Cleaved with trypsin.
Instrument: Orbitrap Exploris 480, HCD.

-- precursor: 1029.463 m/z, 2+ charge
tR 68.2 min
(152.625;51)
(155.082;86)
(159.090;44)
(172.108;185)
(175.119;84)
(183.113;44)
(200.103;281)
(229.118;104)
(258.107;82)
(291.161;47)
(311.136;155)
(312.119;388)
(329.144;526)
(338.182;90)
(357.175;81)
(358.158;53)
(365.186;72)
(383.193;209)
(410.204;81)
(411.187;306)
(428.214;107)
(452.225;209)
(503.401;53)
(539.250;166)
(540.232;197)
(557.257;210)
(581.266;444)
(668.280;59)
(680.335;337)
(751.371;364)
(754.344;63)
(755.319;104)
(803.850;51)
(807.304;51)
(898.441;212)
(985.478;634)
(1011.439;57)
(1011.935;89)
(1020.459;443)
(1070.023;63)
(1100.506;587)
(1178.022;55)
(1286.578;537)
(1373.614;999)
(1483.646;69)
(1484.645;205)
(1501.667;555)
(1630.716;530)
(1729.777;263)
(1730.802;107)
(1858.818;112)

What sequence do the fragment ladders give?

Precursor at m/z 1029.463 and 2+, hence neutral mass 2056.911 Da.

We read the y series from the C-terminus, starting from water plus a proton (19.018):
y1 175.119: +156.101 = R
y2 338.182: +163.063 = Y
y3 452.225: +114.043 = N
y4 581.266: +129.041 = E
y5 680.335: +99.069 = V
y6 751.371: +71.036 = A
y7 898.441: +147.070 = F
y8 985.478: +87.037 = S
y9 1100.506: +115.028 = D
y10 1286.578: +186.072 = W
y11 1373.614: +87.036 = S
y12 1501.667: +128.053 = Q
y13 1630.716: +129.049 = E
y14 1729.777: +99.061 = V
y15 1858.818: +129.041 = E
Going from the last y ion to the whole peptide (MH+): 199.10 = a gap (could be A + Q, in either order)

The b series is read from the N-terminus and starts from a proton (1.007):
b2 200.103: +199.096 = a gap (could be A + Q, in either order)
b3 329.144: +129.041 = E
b4 428.214: +99.070 = V
b5 557.257: +129.043 = E

Putting the steps together: <gap 199.096>EVEQSWDSFAVENYR. This is not a full sequence.

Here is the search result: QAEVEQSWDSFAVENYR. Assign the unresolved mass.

- QA: calculated 199.096, observed 199.096
Total: 2056.913 Da calculated, 2056.911 Da from the precursor.

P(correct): 99%
Assignments: y11 (1373.614), y8 (985.478), y9 (1100.506), y12 (1501.667), y10 (1286.578), y13 (1630.716), b3 (329.144), y4 (581.266), prec-H2O++ (1020.459), b3-NH3 (312.119), y6 (751.371), y5 (680.335), b4-NH3 (411.187), b2 (200.103), y14 (1729.777), y7 (898.441), b5 (557.257), y3 (452.225), y12-NH3 (1484.645), b5-NH3 (540.232), a2 (172.108), b5-H2O (539.250), b3-H2O (311.136), y15 (1858.818), b4 (428.214), internal EV (229.118), b7-NH3 (755.319), y2 (338.182), y1 (175.119), internal EQ (258.107), internal VEQ (357.175), b4-H2O (410.204), y12-H2O (1483.646), b7-H2O (754.344), b6-NH3 (668.280), internal EVE (358.158), imm W (159.090)